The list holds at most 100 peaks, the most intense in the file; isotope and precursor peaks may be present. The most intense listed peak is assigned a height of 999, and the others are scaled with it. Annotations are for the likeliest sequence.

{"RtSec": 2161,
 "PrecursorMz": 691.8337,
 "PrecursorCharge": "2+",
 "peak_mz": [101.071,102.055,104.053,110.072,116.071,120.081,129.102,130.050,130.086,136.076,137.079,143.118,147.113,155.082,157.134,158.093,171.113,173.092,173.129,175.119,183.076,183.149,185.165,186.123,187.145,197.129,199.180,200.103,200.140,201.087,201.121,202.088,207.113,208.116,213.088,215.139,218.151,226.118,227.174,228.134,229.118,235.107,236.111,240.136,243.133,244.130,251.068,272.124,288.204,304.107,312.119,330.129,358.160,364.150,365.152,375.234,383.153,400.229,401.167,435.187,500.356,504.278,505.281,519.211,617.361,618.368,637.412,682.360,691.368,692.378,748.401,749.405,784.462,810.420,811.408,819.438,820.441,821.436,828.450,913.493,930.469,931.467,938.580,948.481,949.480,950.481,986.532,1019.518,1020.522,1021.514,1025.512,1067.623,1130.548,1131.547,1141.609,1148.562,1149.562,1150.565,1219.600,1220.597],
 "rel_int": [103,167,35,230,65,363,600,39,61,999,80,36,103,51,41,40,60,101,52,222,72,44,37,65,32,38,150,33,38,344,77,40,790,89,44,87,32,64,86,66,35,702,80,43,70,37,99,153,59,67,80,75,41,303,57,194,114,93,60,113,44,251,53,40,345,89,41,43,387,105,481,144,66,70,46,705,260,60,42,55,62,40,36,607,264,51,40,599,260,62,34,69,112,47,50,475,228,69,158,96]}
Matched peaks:
175.12 → y1+ +R
288.20 → y2+ +L
375.23 → y3+ +S
504.28 → y4+ +E
617.36 → y5+ +I
748.40 → y6+ +M
819.44 → y7+ +A
948.48 → y8+ +E
1019.52 → y9+ +A
1148.56 → y10+ +E
1219.60 → y11+ +A
235.11 → b2+ +YA
364.15 → b3+ +E
435.19 → b4+ +A
158.09 → y1-NH3+
930.47 → y8-H2O+
1130.55 → y10-H2O+
207.11 → a2+
173.09 → int(AE-CO)
183.08 → int(AE-H2O)
201.09 → int(AE)
215.14 → int(IE-CO)
243.13 → int(IE)
272.12 → int(AEA)
312.12 → int(EAE-H2O)
330.13 → int(EAE)
401.17 → int(AEAE)
102.06 → imm(E)
104.05 → imm(M)
136.08 → imm(Y)
137.08 → imm(Y) M+1
202.09 → int(AE) M+1
208.12 → a2+ M+1
236.11 → b2+ M+1
365.15 → b3+ M+1
505.28 → y4+ M+1
618.37 → y5+ M+1
749.41 → y6+ M+1
820.44 → y7+ M+1
931.47 → y8-H2O+ M+1
949.48 → y8+ M+1
950.48 → y8+ M+2
1020.52 → y9+ M+1
1131.55 → y10-H2O+ M+1
1149.56 → y10+ M+1
1150.57 → y10+ M+2
1220.60 → y11+ M+1
Proposed peptides:
1. YAEAEAMIESLR (very high)
Theoretical neutral mass: 1381.6548 Da
Precursor mass error: -1.4 ppm
Explained intensity: 70%
Bonds covered: 11 of 11
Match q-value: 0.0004

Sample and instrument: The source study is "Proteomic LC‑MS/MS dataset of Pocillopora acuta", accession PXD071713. Species: Pocillopora acuta. Protease used: trypsin. Precursors were fragmented using HCD; instrument: Q Exactive HF.